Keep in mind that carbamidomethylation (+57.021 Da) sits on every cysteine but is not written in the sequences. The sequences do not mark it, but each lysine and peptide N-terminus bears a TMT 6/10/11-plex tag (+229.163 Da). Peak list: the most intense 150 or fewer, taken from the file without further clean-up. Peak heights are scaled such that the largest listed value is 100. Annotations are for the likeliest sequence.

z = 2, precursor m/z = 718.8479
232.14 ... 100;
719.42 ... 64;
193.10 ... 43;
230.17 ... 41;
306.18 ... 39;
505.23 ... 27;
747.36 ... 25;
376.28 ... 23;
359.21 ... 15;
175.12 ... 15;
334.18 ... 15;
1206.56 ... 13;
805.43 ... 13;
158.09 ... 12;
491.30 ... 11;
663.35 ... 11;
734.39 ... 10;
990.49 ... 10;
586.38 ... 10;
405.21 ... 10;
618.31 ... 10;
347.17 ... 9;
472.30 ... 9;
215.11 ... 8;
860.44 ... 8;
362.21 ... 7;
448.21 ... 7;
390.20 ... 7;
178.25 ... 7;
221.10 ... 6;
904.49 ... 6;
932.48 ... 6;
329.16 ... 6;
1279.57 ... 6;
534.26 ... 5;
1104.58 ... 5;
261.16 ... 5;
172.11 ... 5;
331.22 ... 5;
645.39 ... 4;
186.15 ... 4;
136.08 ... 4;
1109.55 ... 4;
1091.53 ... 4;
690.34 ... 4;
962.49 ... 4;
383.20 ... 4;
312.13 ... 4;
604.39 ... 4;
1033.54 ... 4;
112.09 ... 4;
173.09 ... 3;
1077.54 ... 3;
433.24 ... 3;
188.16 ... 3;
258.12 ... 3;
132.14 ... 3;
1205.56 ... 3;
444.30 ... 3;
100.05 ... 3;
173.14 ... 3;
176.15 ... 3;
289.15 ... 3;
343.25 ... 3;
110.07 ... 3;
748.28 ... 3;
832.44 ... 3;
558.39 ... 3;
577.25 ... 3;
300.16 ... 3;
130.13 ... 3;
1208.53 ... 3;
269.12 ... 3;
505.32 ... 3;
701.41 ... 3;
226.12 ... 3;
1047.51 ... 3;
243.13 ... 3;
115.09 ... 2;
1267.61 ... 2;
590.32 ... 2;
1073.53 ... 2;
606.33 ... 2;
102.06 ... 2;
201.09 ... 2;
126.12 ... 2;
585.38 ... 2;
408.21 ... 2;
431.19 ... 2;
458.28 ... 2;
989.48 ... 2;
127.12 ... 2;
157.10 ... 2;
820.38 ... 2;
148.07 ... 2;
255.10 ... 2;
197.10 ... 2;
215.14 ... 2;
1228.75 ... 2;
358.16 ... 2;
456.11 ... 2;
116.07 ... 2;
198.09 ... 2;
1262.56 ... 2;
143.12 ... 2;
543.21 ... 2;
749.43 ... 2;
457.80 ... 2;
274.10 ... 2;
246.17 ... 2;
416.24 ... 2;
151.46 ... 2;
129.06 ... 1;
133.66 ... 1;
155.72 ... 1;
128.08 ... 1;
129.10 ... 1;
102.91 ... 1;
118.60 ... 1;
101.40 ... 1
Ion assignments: 175.12 -> y1 | 232.14 -> y2 | 347.17 -> y3 | 448.21 -> y4 | 577.25 -> y5 | 690.34 -> y6 | 932.48 -> y8 | 1047.51 -> y9 | 390.20 -> b1 | 505.23 -> b2 | 618.31 -> b3 | 747.36 -> b4 | 860.44 -> b5 | 989.48 -> b6 | 1205.56 -> b8 | 1262.56 -> b9 | 158.09 -> y1-NH3 | 215.11 -> y2-NH3 | 329.16 -> y3-H2O | 431.19 -> y4-NH3 | 362.21 -> a1 | 590.32 -> a3 | 832.44 -> a5 | 274.10 -> internal-TN[+0.9840]G | 358.16 -> internal-DLE | 102.06 -> imm. E | 112.09 -> imm. R-NH3 | 230.17 -> cleaved tag | 126.12 -> reporter | 127.12 -> reporter | 130.13 -> reporter
Shortlist:
1. CDLELETN[+0.9840]GR, 99%
Calculated mass: 1435.6816 Da; Error: -0.2 ppm; Matched intensity: 39%; Cleavages seen: 9 of 9; From protein: Protein-glutamine gamma-glutamyltransferase 2 (TGM2, P21980); Protein positions: 10-19; Taxon: Homo sapiens; Order not fixed by the main ion series: none

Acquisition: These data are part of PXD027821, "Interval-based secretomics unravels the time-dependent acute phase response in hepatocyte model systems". Organism(s): Homo sapiens. Experimental condition: material: secretome (cell culture supernatant). The proteins were cleaved with trypsin. MS instrument: Q Exactive.